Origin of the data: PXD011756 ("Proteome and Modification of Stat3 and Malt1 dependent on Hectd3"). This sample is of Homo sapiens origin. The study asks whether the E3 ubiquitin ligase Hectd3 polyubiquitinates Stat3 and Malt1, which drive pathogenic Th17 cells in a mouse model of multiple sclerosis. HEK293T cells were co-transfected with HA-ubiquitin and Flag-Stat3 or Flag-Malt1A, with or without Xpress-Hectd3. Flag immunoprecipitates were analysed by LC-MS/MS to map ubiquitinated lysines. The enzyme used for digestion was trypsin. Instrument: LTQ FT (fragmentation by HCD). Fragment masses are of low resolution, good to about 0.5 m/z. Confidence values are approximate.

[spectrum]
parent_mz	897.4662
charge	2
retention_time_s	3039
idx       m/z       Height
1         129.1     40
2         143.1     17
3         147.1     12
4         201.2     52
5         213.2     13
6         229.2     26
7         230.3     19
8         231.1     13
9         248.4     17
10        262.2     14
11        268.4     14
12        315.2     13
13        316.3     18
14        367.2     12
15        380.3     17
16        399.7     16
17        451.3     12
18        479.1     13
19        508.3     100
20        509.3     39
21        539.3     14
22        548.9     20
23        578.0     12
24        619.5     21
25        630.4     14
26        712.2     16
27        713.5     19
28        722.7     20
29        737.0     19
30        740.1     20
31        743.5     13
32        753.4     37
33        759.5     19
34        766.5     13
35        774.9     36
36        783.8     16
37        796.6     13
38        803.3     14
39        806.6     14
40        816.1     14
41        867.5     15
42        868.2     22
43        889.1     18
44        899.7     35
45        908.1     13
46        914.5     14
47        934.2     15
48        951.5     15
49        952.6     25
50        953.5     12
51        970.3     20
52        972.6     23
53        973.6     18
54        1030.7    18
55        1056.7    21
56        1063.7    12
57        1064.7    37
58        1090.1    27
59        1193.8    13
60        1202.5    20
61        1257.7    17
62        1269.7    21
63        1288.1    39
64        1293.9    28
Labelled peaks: 147.1 [y_1+], 248.4 [y_2+], 508.3 [y_4+], 951.5 [y_8+], 1064.7 [y_9+], 1293.9 [y_11+], 740.1 [y_13++], 783.8 [y_14++], 229.2 [b_2+], 316.3 [b_3+], 129.1 [y_1-H2O+], 806.6 [y_7-NH3+], 713.5 [b_7-NH3+], 1269.7 [b_12-NH3+], 201.2 [a_2+], 509.3 [y_4+ M+1]
Hits:
1. DISGKTQIQSVEPYTK - near certain, 99%
Mods: none; Mass error: -1.6 ppm; Matched intensity: 35%; Backbone bonds with an ion: 8 of 15; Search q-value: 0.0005